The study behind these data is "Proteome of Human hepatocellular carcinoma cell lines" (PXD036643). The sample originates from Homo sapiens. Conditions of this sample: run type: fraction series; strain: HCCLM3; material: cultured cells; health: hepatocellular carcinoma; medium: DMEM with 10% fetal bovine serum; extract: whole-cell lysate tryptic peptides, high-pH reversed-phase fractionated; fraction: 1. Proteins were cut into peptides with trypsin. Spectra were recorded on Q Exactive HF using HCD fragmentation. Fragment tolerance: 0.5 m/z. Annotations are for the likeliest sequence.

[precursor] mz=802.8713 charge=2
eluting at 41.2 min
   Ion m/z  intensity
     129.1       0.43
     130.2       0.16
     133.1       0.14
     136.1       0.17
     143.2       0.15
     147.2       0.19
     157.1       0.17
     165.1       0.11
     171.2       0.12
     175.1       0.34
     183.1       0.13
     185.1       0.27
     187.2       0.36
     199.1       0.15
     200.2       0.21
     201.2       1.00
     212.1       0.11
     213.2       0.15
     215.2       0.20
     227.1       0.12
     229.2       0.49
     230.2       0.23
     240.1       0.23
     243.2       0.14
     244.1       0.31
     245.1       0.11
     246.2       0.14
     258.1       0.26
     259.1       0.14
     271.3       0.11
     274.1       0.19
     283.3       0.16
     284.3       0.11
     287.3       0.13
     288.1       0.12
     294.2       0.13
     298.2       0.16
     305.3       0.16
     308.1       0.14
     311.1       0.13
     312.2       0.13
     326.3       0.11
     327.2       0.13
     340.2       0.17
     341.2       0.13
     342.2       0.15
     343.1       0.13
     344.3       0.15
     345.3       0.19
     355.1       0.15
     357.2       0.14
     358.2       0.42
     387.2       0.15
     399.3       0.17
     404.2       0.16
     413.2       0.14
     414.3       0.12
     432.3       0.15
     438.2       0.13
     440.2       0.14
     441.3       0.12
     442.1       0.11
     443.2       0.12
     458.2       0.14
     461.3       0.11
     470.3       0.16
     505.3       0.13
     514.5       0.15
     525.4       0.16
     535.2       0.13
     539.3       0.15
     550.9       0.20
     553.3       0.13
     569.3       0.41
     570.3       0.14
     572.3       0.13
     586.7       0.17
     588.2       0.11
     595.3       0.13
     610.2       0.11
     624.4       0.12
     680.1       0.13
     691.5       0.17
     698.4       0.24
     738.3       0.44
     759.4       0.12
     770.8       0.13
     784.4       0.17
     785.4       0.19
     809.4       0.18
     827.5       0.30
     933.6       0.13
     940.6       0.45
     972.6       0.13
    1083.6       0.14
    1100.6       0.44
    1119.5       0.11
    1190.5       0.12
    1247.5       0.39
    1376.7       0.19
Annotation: 147.2 -> y1 | 432.3 -> y3 | 569.3 -> y4 | 698.4 -> y5 | 827.5 -> y6 | 940.6 -> y7 | 1100.6 -> y8 | 550.9 -> y8++ | 1247.5 -> y9 | 624.4 -> y9++ | 1376.7 -> y10 | 229.2 -> b2 | 358.2 -> b3 | 505.3 -> b4 | 129.1 -> y1-H2O | 809.4 -> y6-H2O | 1083.6 -> y8-NH3 | 340.2 -> b3-H2O | 201.2 -> a2 | 570.3 -> y4 isotope
Top candidate: DLEFC(+57.02)LEEHREK (prob. 99%)
Monoisotopic mass: 1603.7301 Da
Matched intensity: 33%
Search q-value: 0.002
Protein match: Liprin-beta-1 (PPFIBP1, Q86W92)
Order not shown by the fragments: D1-L2, R10-E11